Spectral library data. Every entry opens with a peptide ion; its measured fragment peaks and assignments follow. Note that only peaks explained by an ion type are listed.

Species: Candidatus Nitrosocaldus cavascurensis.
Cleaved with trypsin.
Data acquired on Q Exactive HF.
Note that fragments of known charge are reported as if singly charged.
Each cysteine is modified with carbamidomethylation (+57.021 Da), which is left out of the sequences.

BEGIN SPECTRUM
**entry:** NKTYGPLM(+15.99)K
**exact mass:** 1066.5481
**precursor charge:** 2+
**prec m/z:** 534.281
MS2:
peak(84.081, 34) "K-17 immonium"
peak(86.097, 22) "L/I immonium"
peak(129.102, 100) "y1-18"
peak(130.086, 9) "y1-17"
peak(136.076, 9) "Y immonium"
peak(147.113, 16) "y1"
peak(226.118, 40) "b2-17"
peak(230.150, 8) "y2-64"
peak(243.145, 21) "b2"
peak(294.148, 10) "y2"
peak(344.192, 9) "b3"
peak(497.306, 8) "y5-64"
peak(561.305, 20) "y5"
peak(660.369, 24) "y6-64"
peak(724.370, 19) "y6"
peak(761.418, 33) "y7-64"
peak(825.416, 37) "y7"
END SPECTRUM
Estimated confidence: 99%

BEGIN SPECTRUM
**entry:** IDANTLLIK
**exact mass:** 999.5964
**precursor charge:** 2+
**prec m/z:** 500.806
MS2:
peak(84.081, 3) "K-17 immonium"
peak(86.097, 100) "L/I immonium"
peak(129.102, 4) "y1-18"
peak(130.086, 3) "y1-17"
peak(147.113, 8) "y1"
peak(201.123, 13) "a2"
peak(229.118, 18) "b2"
peak(260.197, 5) "y2"
peak(287.135, 2) "ANT internal"
peak(329.182, 2) "NTL internal"
peak(373.280, 7) "y3"
peak(400.218, 3) "ANTL internal"
peak(402.161, 3) "DANT internal"
peak(442.266, 2) "NTLL internal"
peak(486.364, 3) "y4"
peak(497.236, 5) "b5-18"
peak(515.245, 5) "b5"
peak(587.411, 4) "y5"
peak(610.318, 3) "b6-18"
peak(611.304, 3) "b6-17"
peak(628.330, 5) "b6"
peak(701.456, 5) "y6"
peak(724.388, 2) "b7-17"
peak(772.491, 25) "y7"
peak(869.507, 2) "y8-18"
peak(870.492, 3) "y8-17"
peak(887.519, 33) "y8"
END SPECTRUM
Estimated confidence: 99%